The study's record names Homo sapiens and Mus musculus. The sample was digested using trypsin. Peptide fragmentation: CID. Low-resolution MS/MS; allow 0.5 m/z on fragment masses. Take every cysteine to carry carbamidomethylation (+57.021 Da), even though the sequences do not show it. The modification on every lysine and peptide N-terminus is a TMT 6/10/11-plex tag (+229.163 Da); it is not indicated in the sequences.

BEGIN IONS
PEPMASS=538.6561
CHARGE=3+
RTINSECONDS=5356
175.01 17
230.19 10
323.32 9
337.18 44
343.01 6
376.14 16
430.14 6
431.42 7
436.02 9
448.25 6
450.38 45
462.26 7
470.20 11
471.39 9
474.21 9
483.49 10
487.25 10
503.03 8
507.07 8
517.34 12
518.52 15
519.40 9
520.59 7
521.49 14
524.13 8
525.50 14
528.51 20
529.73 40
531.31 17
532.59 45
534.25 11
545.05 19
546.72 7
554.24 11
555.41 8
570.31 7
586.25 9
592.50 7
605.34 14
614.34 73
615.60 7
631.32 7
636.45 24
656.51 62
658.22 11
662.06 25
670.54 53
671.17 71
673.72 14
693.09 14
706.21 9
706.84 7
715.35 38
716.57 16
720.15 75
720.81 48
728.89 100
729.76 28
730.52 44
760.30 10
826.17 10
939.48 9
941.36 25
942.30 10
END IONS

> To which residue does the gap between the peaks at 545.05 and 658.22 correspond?
The observed gap, 113.17, agrees with the residue mass of leucine or isoleucine (L/I), 113.08.

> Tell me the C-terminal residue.
R = arginine.

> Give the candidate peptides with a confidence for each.
ISSRPEGIASIVR - 99%

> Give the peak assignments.
720.15: b12++, 614.34: b10++, 671.17: b11++, 532.59: parent-H2O+++, 450.38: b6++, 337.18: b4++, 715.35: y7, 941.36: y9, 636.45: y12++, 545.05: y5, 175.01: y1, 605.34: b10-H2O++, 517.34: b3, 658.22: y6, 942.30: y9 isotope, 474.21: y4, 462.26: y9-H2O++, 343.01: b1, 430.14: b2

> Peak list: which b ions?
b1, b2, b3, b4, b6, b10, b11 and b12.

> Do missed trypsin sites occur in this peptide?
No site was missed.

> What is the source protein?
MKIAA0297 protein (Tecpr2, Q6ZQE1, Mus musculus), residues 359 to 371.